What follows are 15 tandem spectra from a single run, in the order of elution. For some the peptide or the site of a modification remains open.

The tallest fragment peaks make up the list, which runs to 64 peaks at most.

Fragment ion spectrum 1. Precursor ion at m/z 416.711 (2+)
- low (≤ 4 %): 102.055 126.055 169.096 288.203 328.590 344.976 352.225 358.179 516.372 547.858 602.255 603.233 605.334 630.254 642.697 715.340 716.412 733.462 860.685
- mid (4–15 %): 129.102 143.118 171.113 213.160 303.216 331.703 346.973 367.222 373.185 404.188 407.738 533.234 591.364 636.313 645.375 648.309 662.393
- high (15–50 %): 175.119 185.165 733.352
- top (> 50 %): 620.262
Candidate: VLSENN[+0.9840]R
Confidence: strong, 90%
Other contenders: VLSEN[+0.9840]NR (very weak, 10%)
Modified residues: deamidation on N6 | Formula: C33H57N11O14 | Bond coverage: 5 of 6
Interpreted peaks under the best match:
y_1: 175.119
y_3: 404.188
y_4: 533.234
y_5: 620.262
y_6: 733.352
b_2: 213.160
y_5-H2O: 602.255
y_5-NH3: 603.233
y_6-H2O: 715.340
a_2: 185.165
immonium E: 102.055

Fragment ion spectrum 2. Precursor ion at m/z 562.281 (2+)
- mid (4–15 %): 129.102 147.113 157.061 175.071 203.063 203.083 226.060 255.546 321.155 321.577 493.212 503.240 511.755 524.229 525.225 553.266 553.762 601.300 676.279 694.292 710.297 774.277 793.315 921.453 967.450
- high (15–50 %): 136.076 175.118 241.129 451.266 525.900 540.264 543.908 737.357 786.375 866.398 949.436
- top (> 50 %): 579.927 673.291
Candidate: TREGNDLYR
Confidence: strong, 90%
Other contenders: -
Modified residues: none | Formula: C46H74N16O17 | Bond coverage: 6 of 8
Interpreted peaks:
y_1: 175.118
y_3: 451.266
y_6: 737.357
y_7: 866.398
y_8²⁺: 511.755
b_6: 673.291
b_7: 786.375
b_8: 949.436
y_2-NH3: 321.155
y_8-NH3²⁺: 503.240
b_2-NH3: 241.129
parent-NH3²⁺: 553.762
immonium Y: 136.076

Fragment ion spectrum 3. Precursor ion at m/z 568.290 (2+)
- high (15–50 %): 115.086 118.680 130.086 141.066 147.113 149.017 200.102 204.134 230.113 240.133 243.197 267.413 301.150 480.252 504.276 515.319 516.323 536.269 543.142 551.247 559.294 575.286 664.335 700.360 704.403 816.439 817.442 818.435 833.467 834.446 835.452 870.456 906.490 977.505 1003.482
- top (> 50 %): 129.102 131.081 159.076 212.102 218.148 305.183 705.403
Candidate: SAANKLDW[+31.9898]AK
Confidence: strong, 90%
Other contenders: -
Modified residues: dioxidation on W8 | Formula: C49H78N14O17 | Bond coverage: 7 of 9
Interpreted peaks:
y_1: 147.113
y_2: 218.148
y_4: 551.247
y_5: 664.335
y_8: 977.505
b_2: 159.076
b_3: 230.113
b_7: 700.360
y_1-H2O: 129.102
y_1-NH3: 130.086
y_8-H2O²⁺: 480.252
b_2-H2O: 141.066
b_3-H2O: 212.102
a_2: 131.081

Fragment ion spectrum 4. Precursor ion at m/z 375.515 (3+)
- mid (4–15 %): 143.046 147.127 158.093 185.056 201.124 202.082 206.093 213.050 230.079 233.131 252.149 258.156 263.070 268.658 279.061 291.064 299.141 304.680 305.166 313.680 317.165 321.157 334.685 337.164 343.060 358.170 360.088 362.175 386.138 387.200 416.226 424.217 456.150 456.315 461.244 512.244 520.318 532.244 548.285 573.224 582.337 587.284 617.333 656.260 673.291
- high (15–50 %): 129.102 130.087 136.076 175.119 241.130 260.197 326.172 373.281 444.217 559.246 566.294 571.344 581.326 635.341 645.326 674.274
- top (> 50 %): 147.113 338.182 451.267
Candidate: TREGN[+0.9840]DLYR
Confidence: very strong, 99%
Other contenders: -
Modified residues: deamidation on N5 | Formula: C46H73N15O18 | Bond coverage: 8 of 8
Interpreted peaks:
y_1: 175.119
y_2: 338.182
y_3: 451.267
y_4: 566.294
y_8²⁺: 512.244
b_2: 258.156
b_3: 387.200
b_4: 444.217
b_5: 559.246
b_6: 674.274
y_1-NH3: 158.093
y_2-NH3: 321.157
y_4-H2O: 548.285
b_2-NH3: 241.130
b_6-H2O: 656.260
a_4: 416.226
immonium Y: 136.076

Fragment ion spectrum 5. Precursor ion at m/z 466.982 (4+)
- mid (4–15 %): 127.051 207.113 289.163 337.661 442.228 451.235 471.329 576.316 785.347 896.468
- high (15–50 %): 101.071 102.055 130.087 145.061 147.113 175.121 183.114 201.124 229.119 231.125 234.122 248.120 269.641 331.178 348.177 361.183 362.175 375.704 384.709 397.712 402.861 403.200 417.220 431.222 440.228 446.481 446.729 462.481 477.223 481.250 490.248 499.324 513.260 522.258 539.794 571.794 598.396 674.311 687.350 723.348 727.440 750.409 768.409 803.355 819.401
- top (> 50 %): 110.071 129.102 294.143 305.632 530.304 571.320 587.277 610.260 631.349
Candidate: [+27.9949]-GSGKHDLVM[+15.9949]QHTLQNR
Confidence: weak, 45%
Other contenders: GSGK[+27.9949]HDLVM[+15.9949]QHTLQNR (very weak, 10%)
Interpreted peaks under the best match:
y_1: 175.121
y_2: 289.163
y_3: 417.220
y_4: 530.304
y_5: 631.349
y_6: 768.409
y_6²⁺: 384.709
y_7: 896.468
y_8²⁺: 522.258
y_9²⁺: 571.794
b_5²⁺: 248.120
b_6: 610.260
b_6²⁺: 305.632
b_7: 723.348
b_7²⁺: 362.175
y_6-H2O: 750.409
y_6-H2O²⁺: 375.704
y_7-NH3²⁺: 440.228
y_8-H2O²⁺: 513.260
y_9-CH4SO²⁺: 539.794
b_5-H2O: 477.223
b_8-NH3²⁺: 403.200
a_2: 145.061
parent-H2O⁴⁺: 462.481
internal-DL-CO: 201.124
internal-DL: 229.119
immonium Q: 101.071
immonium H: 110.071

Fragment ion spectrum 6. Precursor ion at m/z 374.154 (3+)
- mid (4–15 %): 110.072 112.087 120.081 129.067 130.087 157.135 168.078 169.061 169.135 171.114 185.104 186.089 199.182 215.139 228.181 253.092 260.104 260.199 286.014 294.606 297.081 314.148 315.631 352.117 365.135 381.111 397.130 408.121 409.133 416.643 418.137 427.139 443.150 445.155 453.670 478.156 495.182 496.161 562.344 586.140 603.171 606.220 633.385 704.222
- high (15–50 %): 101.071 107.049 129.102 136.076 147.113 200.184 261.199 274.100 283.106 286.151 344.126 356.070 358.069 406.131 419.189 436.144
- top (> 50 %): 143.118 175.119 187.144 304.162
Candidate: TLGQDYDER plus an aluminium ion in place of three protons (+23.958 Da), site not determined
Confidence: strong, 90%
Other contenders: -
Interpreted peaks:
y_1: 175.119
y_2: 304.162
y_3: 443.150
y_4: 606.220
y_7²⁺: 453.670
b_2: 215.139
y_2-H2O: 286.151
y_4-H2O²⁺: 294.606
y_5-NH3: 704.222
y_5-H2O²⁺: 352.117
y_6-NH3²⁺: 416.643
y_7-NH3²⁺: 445.155
a_2: 187.144
immonium Q: 101.071
immonium R-NH3: 112.087
immonium Y: 136.076

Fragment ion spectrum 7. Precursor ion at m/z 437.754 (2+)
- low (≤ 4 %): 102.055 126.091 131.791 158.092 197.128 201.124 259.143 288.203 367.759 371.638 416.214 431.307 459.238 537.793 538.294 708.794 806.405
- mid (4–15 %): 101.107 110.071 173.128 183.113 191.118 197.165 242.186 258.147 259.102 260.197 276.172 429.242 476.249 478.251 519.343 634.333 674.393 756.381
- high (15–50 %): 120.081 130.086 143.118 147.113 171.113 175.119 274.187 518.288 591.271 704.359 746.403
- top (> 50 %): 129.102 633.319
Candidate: KIDE[+14.0157]SIR
Confidence: strong, 85%
Other contenders: -
Modified residues: methylation on E4 | Formula: C37H67N11O13 | Bond coverage: 5 of 6
Interpreted peaks:
y_1: 175.119
y_2: 288.203
y_4: 518.288
y_5: 633.319
y_6: 746.403
b_2: 242.186
y_1-NH3: 158.092
a_1: 101.107
parent-NH3²⁺: 429.242

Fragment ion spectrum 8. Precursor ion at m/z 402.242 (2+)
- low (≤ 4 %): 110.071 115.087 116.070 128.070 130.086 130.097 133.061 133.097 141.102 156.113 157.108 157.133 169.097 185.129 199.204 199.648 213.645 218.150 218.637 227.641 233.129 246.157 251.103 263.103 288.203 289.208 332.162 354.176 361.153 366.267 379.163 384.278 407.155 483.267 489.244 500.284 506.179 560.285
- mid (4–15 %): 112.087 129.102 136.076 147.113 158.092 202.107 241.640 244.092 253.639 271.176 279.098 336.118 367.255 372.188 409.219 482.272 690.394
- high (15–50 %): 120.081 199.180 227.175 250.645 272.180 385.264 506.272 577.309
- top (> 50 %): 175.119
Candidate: LLAPYAR
Confidence: very strong, 99%
Other contenders: -
Modified residues: none | Formula: C38H62N10O9 | Bond coverage: 6 of 6
Interpreted peaks:
y_1: 175.119
y_2: 246.157
y_3: 409.219
y_4: 506.272
y_4²⁺: 253.639
y_5: 577.309
y_6: 690.394
b_2: 227.175
y_1-H2O: 157.108
y_1-NH3: 158.092
y_4-NH3: 489.244
y_5-NH3: 560.285
a_2: 199.180
internal-AP-CO: 141.102
internal-LA-CO: 157.133
internal-AP: 169.097
internal-LA: 185.129
internal-APY: 332.162
immonium R-NH3: 112.087
immonium Y: 136.076

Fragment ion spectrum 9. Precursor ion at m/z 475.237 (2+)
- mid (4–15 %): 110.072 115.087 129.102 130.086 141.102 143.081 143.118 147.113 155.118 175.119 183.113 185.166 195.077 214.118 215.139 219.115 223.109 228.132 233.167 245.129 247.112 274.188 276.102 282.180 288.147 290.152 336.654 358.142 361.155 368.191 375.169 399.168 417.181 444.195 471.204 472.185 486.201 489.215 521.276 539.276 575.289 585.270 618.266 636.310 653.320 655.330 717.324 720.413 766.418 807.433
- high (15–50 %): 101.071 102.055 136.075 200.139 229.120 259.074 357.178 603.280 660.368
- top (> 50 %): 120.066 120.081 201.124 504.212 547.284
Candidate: DLQM[+15.9949]VNIT
Confidence: very strong, 99%
Other contenders: -
Modified residues: oxidation on M4 | Formula: C39H68N10O15S | Bond coverage: 6 of 7
Interpreted peaks:
y_1: 120.066
b_2: 229.120
b_3: 357.178
b_4: 504.212
b_5: 603.280
b_6: 717.324
y_1-H2O: 102.055
y_2-H2O: 215.139
y_5-H2O: 575.289
b_4-H2O: 486.201
b_5-H2O: 585.270
a_2: 201.124
internal-VN: 214.118
internal-M[+15.9949]V-CO: 219.115
internal-M[+15.9949]V: 247.112
internal-QM[+15.9949]: 276.102
internal-M[+15.9949]VN: 361.155
internal-QM[+15.9949]V: 375.169
internal-QM[+15.9949]VN: 489.215
immonium Q: 101.071

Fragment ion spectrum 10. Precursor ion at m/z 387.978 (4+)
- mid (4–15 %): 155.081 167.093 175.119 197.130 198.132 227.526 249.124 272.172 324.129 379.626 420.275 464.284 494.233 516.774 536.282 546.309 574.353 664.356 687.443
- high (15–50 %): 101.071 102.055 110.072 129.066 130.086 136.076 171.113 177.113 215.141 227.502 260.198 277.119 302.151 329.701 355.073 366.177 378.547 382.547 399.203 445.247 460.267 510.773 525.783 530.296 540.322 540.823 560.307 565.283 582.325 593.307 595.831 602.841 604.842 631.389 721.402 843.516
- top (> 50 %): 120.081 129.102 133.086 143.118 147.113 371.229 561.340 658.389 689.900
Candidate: VAGIEHVK[+57.0215]PPGFIK
Confidence: moderate, 65%
Other contenders: VAGIEH[+57.0215]VKPPGFIK (very weak, 10%)
Interpreted peaks under the best match:
y_1: 147.113
y_2: 260.198
y_4: 464.284
y_5: 561.340
y_6: 658.389
y_6²⁺: 329.701
y_7: 843.516
y_9²⁺: 540.322
y_10²⁺: 604.842
y_12²⁺: 689.900
y_12³⁺: 460.267
b_2: 171.113
y_1-H2O: 129.102
y_1-NH3: 130.086
y_10-H2O²⁺: 595.831
a_2: 143.118
internal-AG-CO: 101.071
internal-AG: 129.066
internal-PG: 155.081
internal-PGF: 302.151
internal-EHV: 366.177
internal-PPGF: 399.203
immonium E: 102.055
immonium H: 110.072
immonium F: 120.081
y_9²⁺ 13C: 540.823

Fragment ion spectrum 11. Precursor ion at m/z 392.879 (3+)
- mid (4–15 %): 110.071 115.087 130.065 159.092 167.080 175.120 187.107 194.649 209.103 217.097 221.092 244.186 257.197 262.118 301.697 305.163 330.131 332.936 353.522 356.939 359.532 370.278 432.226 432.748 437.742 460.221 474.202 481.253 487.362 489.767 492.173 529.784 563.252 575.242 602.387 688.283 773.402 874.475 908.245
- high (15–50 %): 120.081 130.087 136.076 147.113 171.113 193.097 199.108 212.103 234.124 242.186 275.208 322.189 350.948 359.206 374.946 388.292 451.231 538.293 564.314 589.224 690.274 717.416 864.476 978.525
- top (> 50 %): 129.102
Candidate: FNTET[-18.0106]DVKIK
Confidence: weak, 45%
Other contenders: FNT[-18.0106]ETDVKIK (very weak, 25%); FNTE[-18.0106]TDVKIK (very weak, 20%)
Interpreted peaks under the best match:
y_1: 147.113
y_3: 388.292
y_3²⁺: 194.649
y_4: 487.362
y_4²⁺: 244.186
y_5: 602.387
y_5²⁺: 301.697
b_2: 262.118
b_5: 575.242
b_6: 690.274
y_1-H2O: 129.102
y_1-NH3: 130.087
y_2-H2O: 242.186
y_3-H2O: 370.278
b_4-H2O: 474.202
a_2: 234.124
immonium F: 120.081

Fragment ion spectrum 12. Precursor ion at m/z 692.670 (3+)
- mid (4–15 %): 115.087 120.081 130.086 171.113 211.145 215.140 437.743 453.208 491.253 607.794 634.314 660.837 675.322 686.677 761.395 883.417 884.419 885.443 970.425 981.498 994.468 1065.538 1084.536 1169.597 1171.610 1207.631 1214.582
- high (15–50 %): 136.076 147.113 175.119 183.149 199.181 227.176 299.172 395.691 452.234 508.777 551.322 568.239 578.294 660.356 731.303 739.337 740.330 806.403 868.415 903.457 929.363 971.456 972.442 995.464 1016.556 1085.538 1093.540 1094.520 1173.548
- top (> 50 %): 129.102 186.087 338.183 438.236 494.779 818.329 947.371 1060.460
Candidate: KGTM[+31.9898]KDPIIIESYDDYR
Confidence: strong, 85%
Other contenders: -
Modified residues: dioxidation on M4 | Formula: C90H142N22O32S | Bond coverage: 11 of 16
Interpreted peaks:
y_1: 175.119
y_2: 338.183
y_3: 453.208
y_4: 568.239
y_5: 731.303
y_6: 818.329
y_7: 947.371
y_8: 1060.460
y_9: 1173.548
b_5: 578.294
b_7²⁺: 395.691
b_8: 903.457
b_8²⁺: 452.234
b_9: 1016.556
b_9²⁺: 508.777
y_7-H2O: 929.363
b_6-H2O: 675.322
b_8-H2O: 885.443
parent-H2O³⁺: 686.677
internal-PI-CO: 183.149
internal-II-CO: 199.181
internal-PI: 211.145
internal-II: 227.176
immonium Y: 136.076

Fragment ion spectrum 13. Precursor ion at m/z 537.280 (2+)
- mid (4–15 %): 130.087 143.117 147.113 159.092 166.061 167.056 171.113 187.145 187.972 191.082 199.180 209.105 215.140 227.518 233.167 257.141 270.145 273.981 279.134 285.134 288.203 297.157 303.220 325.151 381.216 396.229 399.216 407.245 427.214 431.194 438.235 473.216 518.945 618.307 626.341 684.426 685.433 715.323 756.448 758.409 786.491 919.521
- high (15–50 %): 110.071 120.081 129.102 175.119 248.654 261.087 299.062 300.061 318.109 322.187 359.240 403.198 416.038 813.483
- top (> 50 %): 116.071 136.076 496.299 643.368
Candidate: YN[-17.0265]GIFHAIR
Confidence: moderate, 70%
Other contenders: -
Interpreted peaks:
y_1: 175.119
y_2: 288.203
y_3: 359.240
y_4: 496.299
y_4²⁺: 248.654
y_5: 643.368
y_5²⁺: 322.187
y_6: 756.448
y_7²⁺: 407.245
b_2: 261.087
b_3: 318.109
b_4: 431.194
b_6: 715.323
y_5-NH3: 626.341
a_4: 403.198
internal-GI-CO: 143.117
internal-GI: 171.113
internal-HA: 209.105
internal-FH-CO: 257.141
internal-FH: 285.134
immonium H: 110.071
immonium F: 120.081
immonium Y: 136.076

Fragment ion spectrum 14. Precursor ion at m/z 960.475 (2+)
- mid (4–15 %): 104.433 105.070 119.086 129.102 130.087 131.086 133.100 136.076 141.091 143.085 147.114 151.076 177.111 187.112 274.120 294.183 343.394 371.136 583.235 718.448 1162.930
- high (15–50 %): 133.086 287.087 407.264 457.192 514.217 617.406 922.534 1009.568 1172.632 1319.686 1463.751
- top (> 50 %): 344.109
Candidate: [+27.9949]-EEGIGSFYSGFTPILFK
Confidence: strong, 90%
Other contenders: -
Modified residues: formylation on the N-terminus | Formula: C92H130N18O27 | Bond coverage: 13 of 16
Interpreted peaks:
y_1: 147.114
y_2: 294.183
y_3: 407.264
y_5: 617.406
y_6: 718.448
y_8: 922.534
y_9: 1009.568
y_10: 1172.632
y_11: 1319.686
y_13: 1463.751
b_2: 287.087
b_3: 344.109
b_4: 457.192
b_5: 514.217
y_1-H2O: 129.102
y_1-NH3: 130.087
b_6-H2O: 583.235
immonium Y: 136.076

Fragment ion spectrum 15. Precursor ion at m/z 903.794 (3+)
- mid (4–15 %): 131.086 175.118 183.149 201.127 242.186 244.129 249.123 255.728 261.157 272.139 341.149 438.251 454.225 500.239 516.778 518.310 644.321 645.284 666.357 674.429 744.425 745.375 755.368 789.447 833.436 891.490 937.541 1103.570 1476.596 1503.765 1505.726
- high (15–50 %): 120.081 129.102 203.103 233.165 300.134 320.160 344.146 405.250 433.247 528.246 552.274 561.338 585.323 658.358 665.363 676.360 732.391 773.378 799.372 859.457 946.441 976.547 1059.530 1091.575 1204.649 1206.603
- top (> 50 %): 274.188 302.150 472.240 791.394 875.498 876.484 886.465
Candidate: IFNEGTHFIFPW[+15.9949]LDTPIIYDVR
Confidence: moderate, 70%
Other contenders: -
Interpreted peaks:
y_1: 175.118
y_2: 274.188
y_4: 552.274
y_5: 665.363
y_7: 875.498
y_7²⁺: 438.251
y_8: 976.547
y_9: 1091.575
y_10: 1204.649
y_12: 1503.765
y_18²⁺: 1103.570
b_2: 261.157
b_7: 799.372
b_8: 946.441
b_9: 1059.530
b_10: 1206.603
b_12: 1505.726
b_6-NH3: 645.284
a_2: 233.165
internal-PW[+15.9949]LD: 528.246
immonium F: 120.081

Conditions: Species sampled: Saccharomyces cerevisiae. The study asks how assembly of respiratory complex IV and ATP synthase (complex V) is coordinated in yeast mitochondria, identifying the protein Mra1 as a brake on complex IV assembly. Mitochondria from wild-type and knockout yeast were analysed by complexome profiling (blue-native gel slices) and by differential label-free proteomics of triplicate mitochondrial preparations. Recorded for this sample: material: mitochondria. Proteolysis: trypsin. Spectra were acquired on Orbitrap Exploris 480.